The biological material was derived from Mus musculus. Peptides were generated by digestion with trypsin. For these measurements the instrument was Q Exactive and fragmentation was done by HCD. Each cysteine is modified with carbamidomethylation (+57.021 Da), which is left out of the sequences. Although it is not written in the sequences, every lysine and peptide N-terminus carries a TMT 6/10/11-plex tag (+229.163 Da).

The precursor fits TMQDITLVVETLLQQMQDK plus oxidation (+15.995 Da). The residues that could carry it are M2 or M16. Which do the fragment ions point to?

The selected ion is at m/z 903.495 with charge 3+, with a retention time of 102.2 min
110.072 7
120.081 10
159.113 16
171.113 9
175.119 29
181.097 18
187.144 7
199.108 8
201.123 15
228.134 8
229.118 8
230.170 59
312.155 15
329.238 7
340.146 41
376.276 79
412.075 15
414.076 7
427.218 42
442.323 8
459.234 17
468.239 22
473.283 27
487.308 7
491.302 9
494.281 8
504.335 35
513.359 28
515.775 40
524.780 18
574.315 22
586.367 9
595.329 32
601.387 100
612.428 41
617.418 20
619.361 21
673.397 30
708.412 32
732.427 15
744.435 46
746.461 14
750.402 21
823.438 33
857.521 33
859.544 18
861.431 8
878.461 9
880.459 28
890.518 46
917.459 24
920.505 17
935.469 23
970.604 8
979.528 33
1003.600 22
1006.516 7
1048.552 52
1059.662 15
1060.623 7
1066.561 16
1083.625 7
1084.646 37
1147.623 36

Agreement with b6 at 935.469, b7 at 1048.552 and b8 at 1147.623 is found for M2 but not for M16. Modification site M2, peptide TM[Oxidation]QDITLVVETLLQQMQDK.

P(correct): 99%
Assigned peaks:
m/z 376.276: y1
m/z 230.170: intact tag
m/z 1048.552: b7
m/z 1147.623: b8
m/z 917.459: b6-H2O
m/z 935.469: b6
m/z 750.402: y4
m/z 619.361: y3
m/z 491.302: y2
m/z 878.461: y5
m/z 861.431: y5-NH3
m/z 1006.516: y6
m/z 1083.625: b8-CH4SO